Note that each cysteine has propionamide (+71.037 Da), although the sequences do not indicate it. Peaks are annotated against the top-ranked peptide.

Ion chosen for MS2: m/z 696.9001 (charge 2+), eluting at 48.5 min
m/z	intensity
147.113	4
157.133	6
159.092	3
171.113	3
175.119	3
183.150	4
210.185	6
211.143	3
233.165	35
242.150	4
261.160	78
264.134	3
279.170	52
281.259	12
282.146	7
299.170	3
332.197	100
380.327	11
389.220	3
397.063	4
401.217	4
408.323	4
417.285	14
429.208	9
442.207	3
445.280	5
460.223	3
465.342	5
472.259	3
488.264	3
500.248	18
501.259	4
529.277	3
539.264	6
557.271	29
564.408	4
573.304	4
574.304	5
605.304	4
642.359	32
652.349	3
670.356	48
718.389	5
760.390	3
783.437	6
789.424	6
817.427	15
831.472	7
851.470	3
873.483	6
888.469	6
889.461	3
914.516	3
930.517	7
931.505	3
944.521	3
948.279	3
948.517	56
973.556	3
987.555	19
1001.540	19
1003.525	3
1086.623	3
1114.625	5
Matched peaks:
y2	279.170
y8	851.470
y9	948.517
b2	261.160
b3	332.197
b4	445.280
b8	873.483
b9	944.521
b10	1001.540
b11	1114.625
a2	233.165
a4	417.285
internal GI	171.113
internal IP-CO	183.150
internal IP	211.143
internal AGI	242.150
internal PPS-H2O	264.134
internal PPS	282.146
internal FAGI	389.220
internal PPSFA	500.248
internal PPSFAG	557.271
internal PSFAGI	573.304
Call: IFAIPPSFAGIFL (99%)
Modifications: none
Molecular formula: C72H105N13O15
Calculated mass: 1391.7853 Da
Intensity explained: 61%
Bonds covered: 8 of 12
Residues the ladder does not order: I1-F2, P6-F8, F12-L13

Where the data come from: Digestion was done with trypsin. Spectra from Orbitrap Exploris 240, fragmentation method HCD.